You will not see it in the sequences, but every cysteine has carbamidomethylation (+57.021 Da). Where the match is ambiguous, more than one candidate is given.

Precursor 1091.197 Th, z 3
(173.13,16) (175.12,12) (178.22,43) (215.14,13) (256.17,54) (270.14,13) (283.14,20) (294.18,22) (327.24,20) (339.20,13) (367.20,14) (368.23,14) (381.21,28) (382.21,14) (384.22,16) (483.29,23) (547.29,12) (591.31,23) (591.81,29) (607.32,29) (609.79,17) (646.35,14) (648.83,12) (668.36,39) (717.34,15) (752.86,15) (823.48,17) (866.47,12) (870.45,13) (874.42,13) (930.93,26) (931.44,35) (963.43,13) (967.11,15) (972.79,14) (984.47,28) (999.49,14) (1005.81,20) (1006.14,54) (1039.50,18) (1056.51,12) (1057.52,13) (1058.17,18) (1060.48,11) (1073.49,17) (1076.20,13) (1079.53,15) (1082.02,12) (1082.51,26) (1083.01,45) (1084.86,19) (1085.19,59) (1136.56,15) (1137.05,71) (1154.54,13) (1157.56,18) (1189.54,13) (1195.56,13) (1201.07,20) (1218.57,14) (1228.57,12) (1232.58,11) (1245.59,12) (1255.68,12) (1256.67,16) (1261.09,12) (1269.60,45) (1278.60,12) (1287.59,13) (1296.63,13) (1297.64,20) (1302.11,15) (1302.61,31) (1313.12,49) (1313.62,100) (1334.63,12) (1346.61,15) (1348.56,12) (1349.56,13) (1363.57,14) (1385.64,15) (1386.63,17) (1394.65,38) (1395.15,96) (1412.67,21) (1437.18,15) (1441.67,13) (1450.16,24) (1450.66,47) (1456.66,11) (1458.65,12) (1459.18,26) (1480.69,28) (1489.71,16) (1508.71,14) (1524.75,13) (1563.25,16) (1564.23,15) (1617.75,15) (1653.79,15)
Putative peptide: VGVVQYSHEGTFEAIQ[Deamidated]LDDERIDSLSSFK isolated at M+1 - 90%
PTMs: deamidation on Q16
Elemental formula: C144H220N36O51
Intensity explained: 52%
Cleavages seen: 17 of 28
Source protein: Collagen alpha-2(VI) chain (COL6A2, P12110)
Taxon: Homo sapiens
Fragment assignments:
294.18 y2
381.21 y3
668.36 y6
591.31 y10²⁺
1296.63 y11
648.83 y11²⁺
1524.75 y13
1653.79 y14
1057.52 y18²⁺
1136.56 y20²⁺
1201.07 y21²⁺
1269.60 y22²⁺
1313.12 y23²⁺
1394.65 y24²⁺
1005.81 y26³⁺
256.17 b3
483.29 b5
646.35 b6
870.45 b8
999.49 b9
1056.51 b10
1157.56 b11
717.34 b13²⁺
752.86 b14²⁺
1302.11 b23²⁺
1261.09 y22-NH3²⁺
1385.64 y24-H2O²⁺
1450.16 y25-NH3²⁺
1287.59 b12-NH3
1437.18 b26-NH3²⁺
1480.69 b27-NH3²⁺
1084.86 precursor-H2O³⁺
1085.19 precursor-NH3³⁺
384.22 internal GVVQ
591.81 y10²⁺ isotope
1006.14 y26³⁺ isotope
1297.64 y11 isotope
1302.61 b23²⁺ isotope
1313.62 y23²⁺ isotope
1395.15 y24²⁺ isotope
1450.66 y25-NH3²⁺ isotope

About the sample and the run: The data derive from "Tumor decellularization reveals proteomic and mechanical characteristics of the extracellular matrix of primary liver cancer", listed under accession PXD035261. The sample was obtained from Homo sapiens. Digestion enzyme: trypsin. Acquisition: HCD on Orbitrap Fusion Lumos.